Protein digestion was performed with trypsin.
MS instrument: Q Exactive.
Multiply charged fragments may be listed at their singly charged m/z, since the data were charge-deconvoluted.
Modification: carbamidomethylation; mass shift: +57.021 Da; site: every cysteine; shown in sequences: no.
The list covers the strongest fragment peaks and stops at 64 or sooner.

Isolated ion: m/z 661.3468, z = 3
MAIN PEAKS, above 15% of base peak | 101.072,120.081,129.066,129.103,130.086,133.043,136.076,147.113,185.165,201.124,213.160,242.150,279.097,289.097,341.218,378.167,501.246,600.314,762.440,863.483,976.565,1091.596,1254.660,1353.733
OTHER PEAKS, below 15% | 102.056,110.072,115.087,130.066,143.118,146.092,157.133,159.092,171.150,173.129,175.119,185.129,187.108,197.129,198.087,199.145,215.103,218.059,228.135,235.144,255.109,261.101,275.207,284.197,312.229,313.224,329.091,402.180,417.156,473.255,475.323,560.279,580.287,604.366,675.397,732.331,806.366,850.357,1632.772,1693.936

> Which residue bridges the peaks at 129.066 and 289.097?
Measured gap 160.031 versus residue mass 160.031: a match to cysteine (C) with carbamidomethylation.

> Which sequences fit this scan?
GACGALVVYDITSAESLKK
Estimated confidence: confident, 99%

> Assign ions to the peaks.
* 101.072 = a2
* 102.056 = imm. E
* 129.066 = b2
* 129.103 = y1-H2O
* 130.086 = y1-NH3
* 133.043 = imm. C(cam)
* 136.076 = imm. Y
* 147.113 = y1
* 157.133 = int(AL-CO)
* 171.150 = int(VV-CO)
* 173.129 = int(SL-CO)
* 185.129 = int(AL)
* 185.165 = int(LV-CO)
* 199.145 = int(VV)
* 201.124 = int(SL)
* 213.160 = int(LV)
* 218.059 = int(CG)
* 242.150 = int(GAL)
* 261.101 = a3
* 275.207 = y2
* 279.097 = int(YD)
* 284.197 = int(ALV)
* 289.097 = b3
* 312.229 = int(LVV)
* 341.218 = int(GALV)
* 378.167 = int(VYD)
* 402.180 = int(CGAL)
* 417.156 = b5
* 475.323 = y4
* 604.366 = y5
* 675.397 = y6
* 762.440 = y7
* 863.483 = y8
* 976.565 = y9
* 1091.596 = y10
* 1254.660 = y11
* 1353.733 = y12
* 1693.936 = y16

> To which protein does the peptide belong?
Ras-related protein rab-5 (Tb10.389.0550, Q388V0), residues 102 to 120.

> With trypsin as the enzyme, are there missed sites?
Number missed: 1, directly after K18.

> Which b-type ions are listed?
b2, b3 and b5.